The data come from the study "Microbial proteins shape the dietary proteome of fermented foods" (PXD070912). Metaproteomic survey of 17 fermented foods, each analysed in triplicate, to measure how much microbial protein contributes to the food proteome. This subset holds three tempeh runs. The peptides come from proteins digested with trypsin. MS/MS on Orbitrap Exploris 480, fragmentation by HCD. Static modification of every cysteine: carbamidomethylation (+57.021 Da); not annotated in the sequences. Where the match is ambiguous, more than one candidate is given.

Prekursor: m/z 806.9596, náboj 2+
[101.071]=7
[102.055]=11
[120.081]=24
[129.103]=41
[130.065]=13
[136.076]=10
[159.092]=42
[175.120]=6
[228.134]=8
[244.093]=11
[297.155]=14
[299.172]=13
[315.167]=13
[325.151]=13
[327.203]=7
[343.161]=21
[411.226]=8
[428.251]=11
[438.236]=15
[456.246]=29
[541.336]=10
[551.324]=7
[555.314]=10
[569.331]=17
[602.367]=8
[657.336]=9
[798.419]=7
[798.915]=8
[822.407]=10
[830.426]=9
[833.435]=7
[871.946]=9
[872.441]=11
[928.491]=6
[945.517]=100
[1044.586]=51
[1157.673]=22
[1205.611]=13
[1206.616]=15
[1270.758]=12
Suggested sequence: EGGVLIVPQNFAVAAK
Match probability: 0.90
Precursor mass error: +3.8 ppm
Observed mass: 1611.905 Da
Termini: one end was not made by the enzyme
Peaks accounted for:
y9	945.517
y10	1044.586
y1-H2O	129.103
b5	456.246
immonium F	120.081
y11	1157.673
b4	343.161
b6	569.331
b5-H2O	438.236
b4-H2O	325.151
a4	315.167
y12	1270.758
a5	428.251
a1	102.055
b3	244.093
a6	541.336
internal PQNFAV	657.336
internal GGVL	327.203
b6-H2O	551.324
immonium Q	101.071
y9-NH3	928.491